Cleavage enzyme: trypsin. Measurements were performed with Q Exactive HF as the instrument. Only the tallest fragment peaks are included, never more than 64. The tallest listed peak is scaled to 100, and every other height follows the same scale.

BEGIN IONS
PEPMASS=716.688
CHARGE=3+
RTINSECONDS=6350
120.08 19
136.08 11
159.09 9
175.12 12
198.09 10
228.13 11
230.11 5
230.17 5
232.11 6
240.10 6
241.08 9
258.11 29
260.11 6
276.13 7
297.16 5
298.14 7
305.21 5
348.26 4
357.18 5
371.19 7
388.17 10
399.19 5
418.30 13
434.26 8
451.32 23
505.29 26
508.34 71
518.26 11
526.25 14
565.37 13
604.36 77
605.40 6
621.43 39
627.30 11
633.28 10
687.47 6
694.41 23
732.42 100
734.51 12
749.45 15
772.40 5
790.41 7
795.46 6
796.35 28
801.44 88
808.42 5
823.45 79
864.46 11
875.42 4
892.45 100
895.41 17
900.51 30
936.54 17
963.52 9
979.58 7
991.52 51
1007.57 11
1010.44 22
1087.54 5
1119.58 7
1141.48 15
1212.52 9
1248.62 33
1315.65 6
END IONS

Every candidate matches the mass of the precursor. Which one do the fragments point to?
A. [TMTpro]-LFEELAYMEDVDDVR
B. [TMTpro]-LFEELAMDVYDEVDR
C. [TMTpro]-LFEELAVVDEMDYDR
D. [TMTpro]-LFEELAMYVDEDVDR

Candidate B, [TMTpro]-LFEELAMDVYDEVDR.

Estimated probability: 99%
Matched peaks: 120.08 (Imm-F), 136.08 (Imm-Y), 175.12 (y1), 305.21 (whole tag), 418.30 (b1), 518.26 (y4), 565.37 (b2), 633.28 (y5), 694.41 (b3), 795.46 (a4), 796.35 (y6), 823.45 (b4), 895.41 (y7), 936.54 (b5), 979.58 (a6), 1007.57 (b6), 1010.44 (y8), 1141.48 (y9), 1212.52 (y10)